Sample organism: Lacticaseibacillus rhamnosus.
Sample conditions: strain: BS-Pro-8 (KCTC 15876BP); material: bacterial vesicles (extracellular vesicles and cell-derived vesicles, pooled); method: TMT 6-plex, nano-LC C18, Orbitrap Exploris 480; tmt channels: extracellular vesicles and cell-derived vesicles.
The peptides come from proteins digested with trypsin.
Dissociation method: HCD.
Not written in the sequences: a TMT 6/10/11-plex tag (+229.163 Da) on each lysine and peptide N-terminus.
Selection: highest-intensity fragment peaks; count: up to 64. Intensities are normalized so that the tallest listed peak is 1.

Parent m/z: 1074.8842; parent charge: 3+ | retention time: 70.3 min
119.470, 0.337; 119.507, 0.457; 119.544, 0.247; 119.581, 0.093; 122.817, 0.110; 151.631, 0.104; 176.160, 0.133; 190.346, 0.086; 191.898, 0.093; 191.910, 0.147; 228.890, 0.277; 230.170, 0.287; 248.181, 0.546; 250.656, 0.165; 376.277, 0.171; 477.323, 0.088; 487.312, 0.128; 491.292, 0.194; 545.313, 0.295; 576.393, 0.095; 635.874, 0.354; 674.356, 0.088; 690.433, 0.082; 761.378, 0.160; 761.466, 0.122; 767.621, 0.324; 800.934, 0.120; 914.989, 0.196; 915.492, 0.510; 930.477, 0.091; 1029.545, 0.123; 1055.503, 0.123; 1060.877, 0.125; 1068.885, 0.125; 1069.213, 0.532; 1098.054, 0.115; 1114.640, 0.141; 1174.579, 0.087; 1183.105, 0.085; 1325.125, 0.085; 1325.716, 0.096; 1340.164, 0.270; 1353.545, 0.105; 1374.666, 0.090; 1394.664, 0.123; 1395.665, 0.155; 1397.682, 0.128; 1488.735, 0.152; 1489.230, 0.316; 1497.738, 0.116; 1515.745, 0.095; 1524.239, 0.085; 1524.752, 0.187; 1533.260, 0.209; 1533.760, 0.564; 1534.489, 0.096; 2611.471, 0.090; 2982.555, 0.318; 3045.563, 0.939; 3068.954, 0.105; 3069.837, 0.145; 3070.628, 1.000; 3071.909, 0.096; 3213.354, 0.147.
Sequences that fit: {"SLDEGQAVSYDVEQSDRGPQAANVTK": "very strong, 99%"}
Molecular formula: C130[13C]8H222N36[15N]2O50; Monoisotopic mass: 3221.6206 Da; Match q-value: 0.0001; Protein match: Cold-shock protein (BWR10_02770, A0A0D6UDG8); Location: 40-65; Order not fixed by the main ion series: S1-D3, G5-A7, S9-D11, V12-E13, Q14-D16, G18-A21
Assignments:
119.470, 0.337 (unassigned); 119.507, 0.457 (unassigned); 119.544, 0.247 (unassigned); 119.581, 0.093 (unassigned); 122.817, 0.110 (unassigned); 151.631, 0.104 (unassigned); 176.160, 0.133 (unassigned); 190.346, 0.086 (unassigned); 191.898, 0.093 (unassigned); 191.910, 0.147 (unassigned); 228.890, 0.277 (unassigned); 230.170, 0.287 (intact tag); 248.181, 0.546 (unassigned); 250.656, 0.165 (unassigned); 376.277, 0.171 (y1); 477.323, 0.088 (y2); 487.312, 0.128 (unassigned); 491.292, 0.194 (unassigned); 545.313, 0.295 (b3); 576.393, 0.095 (y3); 635.874, 0.354 (y10++); 674.356, 0.088 (b4); 690.433, 0.082 (y4); 761.378, 0.160 (unassigned); 761.466, 0.122 (y5); 767.621, 0.324 (unassigned); 800.934, 0.120 (y13++); 914.989, 0.196 (y15++); 915.492, 0.510 (unassigned); 930.477, 0.091 (b7); 1029.545, 0.123 (b8); 1055.503, 0.123 (unassigned); 1060.877, 0.125 (unassigned); 1068.885, 0.125 (p-H2O+++); 1069.213, 0.532 (p-NH3+++); 1098.054, 0.115 (unassigned); 1114.640, 0.141 (y9); 1174.579, 0.087 (unassigned); 1183.105, 0.085 (unassigned); 1325.125, 0.085 (unassigned); 1325.716, 0.096 (unassigned); 1340.164, 0.270 (unassigned); 1353.545, 0.105 (unassigned); 1374.666, 0.090 (unassigned); 1394.664, 0.123 (b11); 1395.665, 0.155 (b11 isotope); 1397.682, 0.128 (unassigned); 1488.735, 0.152 (unassigned); 1489.230, 0.316 (unassigned); 1497.738, 0.116 (unassigned); 1515.745, 0.095 (unassigned); 1524.239, 0.085 (unassigned); 1524.752, 0.187 (unassigned); 1533.260, 0.209 (unassigned); 1533.760, 0.564 (unassigned); 1534.489, 0.096 (unassigned); 2611.471, 0.090 (unassigned); 2982.555, 0.318 (unassigned); 3045.563, 0.939 (unassigned); 3068.954, 0.105 (unassigned); 3069.837, 0.145 (unassigned); 3070.628, 1.000 (unassigned); 3071.909, 0.096 (unassigned); 3213.354, 0.147 (unassigned).